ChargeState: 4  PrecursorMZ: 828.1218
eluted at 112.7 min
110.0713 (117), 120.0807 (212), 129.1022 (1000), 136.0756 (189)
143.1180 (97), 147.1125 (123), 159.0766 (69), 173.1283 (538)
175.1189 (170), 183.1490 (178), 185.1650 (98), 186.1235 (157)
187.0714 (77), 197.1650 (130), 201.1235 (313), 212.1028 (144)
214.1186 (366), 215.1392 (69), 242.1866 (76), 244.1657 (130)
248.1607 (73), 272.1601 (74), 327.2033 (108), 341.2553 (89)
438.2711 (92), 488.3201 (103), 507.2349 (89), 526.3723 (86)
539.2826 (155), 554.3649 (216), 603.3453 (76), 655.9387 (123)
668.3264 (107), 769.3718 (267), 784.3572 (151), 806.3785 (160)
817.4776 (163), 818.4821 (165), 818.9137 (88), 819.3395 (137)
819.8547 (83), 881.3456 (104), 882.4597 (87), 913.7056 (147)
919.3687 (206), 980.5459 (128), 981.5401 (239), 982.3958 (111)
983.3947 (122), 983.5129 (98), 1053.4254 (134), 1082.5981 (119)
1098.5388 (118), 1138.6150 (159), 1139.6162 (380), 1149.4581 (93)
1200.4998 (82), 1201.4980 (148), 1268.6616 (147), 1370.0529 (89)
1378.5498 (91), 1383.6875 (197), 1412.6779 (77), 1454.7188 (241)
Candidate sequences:
#1 KIVNVPNTEEDEHFC[+57.0215]DFVDTLTEYQTK and a potassium ion in place of a proton (+37.956 Da), position not fixed by the fragments 0.40
Neutral mass: 3308.458 Da
Annotated peaks:
mz,ion
110.0713,imm. H
120.0807,imm. F
129.1022,y1-H2O+
136.0756,imm. Y
147.1125,y1+
242.1866,b2+
248.1607,y2+
327.2033,int IVN
341.2553,b3+
438.2711,b4-NH3+
526.3723,a5+
539.2826,y4+
554.3649,b5+
655.9387,b16+++
668.3264,y5+
769.3718,y6+
882.4597,y7+
919.3687,y22+++
983.3947,b16++
983.5129,y8+
1098.5388,y9+
1149.4581,y18-NH3++
1370.0529,y22-NH3++
1378.5498,y22++

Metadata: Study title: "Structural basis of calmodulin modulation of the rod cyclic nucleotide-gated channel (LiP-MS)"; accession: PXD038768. The biological material was derived from Bos taurus. Sample conditions: material: rod outer segment membranes. Enzymatic digestion was performed using trypsin. Which instrument and fragmentation? Orbitrap Exploris 480 and HCD.